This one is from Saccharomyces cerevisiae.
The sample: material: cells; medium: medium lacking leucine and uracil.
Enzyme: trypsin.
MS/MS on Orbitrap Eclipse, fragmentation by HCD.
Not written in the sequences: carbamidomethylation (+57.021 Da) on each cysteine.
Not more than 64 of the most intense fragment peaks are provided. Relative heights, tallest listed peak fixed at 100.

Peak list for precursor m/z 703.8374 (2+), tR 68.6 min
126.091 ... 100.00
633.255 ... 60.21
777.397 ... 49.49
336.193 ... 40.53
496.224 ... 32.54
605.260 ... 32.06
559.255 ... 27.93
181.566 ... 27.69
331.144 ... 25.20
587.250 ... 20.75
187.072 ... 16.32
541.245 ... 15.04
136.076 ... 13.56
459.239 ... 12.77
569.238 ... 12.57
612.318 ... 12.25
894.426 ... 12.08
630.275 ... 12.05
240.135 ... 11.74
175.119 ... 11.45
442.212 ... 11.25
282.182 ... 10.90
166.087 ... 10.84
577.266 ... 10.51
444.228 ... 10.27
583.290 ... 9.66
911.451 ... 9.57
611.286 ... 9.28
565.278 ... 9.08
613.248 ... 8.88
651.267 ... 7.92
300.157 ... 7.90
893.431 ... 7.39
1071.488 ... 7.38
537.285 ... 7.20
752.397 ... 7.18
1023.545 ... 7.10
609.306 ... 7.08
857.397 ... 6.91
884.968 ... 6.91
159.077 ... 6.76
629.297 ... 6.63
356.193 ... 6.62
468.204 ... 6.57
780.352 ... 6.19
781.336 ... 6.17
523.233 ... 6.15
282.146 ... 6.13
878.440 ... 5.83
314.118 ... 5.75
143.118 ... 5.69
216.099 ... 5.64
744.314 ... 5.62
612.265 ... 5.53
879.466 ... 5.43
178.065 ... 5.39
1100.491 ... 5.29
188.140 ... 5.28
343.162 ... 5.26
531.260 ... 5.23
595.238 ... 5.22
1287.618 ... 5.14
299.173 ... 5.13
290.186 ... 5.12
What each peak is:
m/z 126.091: immonium K(ac)-NH3
m/z 143.118: immonium K(ac)
m/z 159.077: a2
m/z 166.087: y1
m/z 187.072: b2
m/z 282.146: b3-H2O
m/z 282.182: internal-PAL
m/z 300.157: b3
m/z 336.193: y2
m/z 343.162: internal-LDN
m/z 442.212: internal-PALC
m/z 444.228: internal-LCK[Acetyl]
m/z 496.224: y3
m/z 609.306: y4
m/z 612.265: b6-H2O
m/z 612.318: internal-PALCK[Acetyl]
m/z 613.248: b6-NH3
m/z 630.275: b6
m/z 777.397: y6
m/z 780.352: b8-H2O
m/z 781.336: b8-NH3
m/z 878.440: y7
m/z 893.431: b9-H2O
m/z 894.426: b9-NH3
m/z 911.451: b9
m/z 1071.488: b10
Putative IDs: {"GELDNTPALCK[Acetyl]F": "99%"}
Modifications: acetylation on K11; Theoretical neutral mass: 1405.6548 Da; Error: +3.9 ppm; Intensity explained: 48%; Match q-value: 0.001; Source protein: Isocitrate dehydrogenase [NADP], mitochondrial (IDP1, P21954); Residues: 361-372; Protein's organism: Saccharomyces cerevisiae; Observed mass: 1405.660 Da; Cleavage: one end was not made by the enzyme; Stretches of unproven order: G1-E2, D4-N5, P7-A8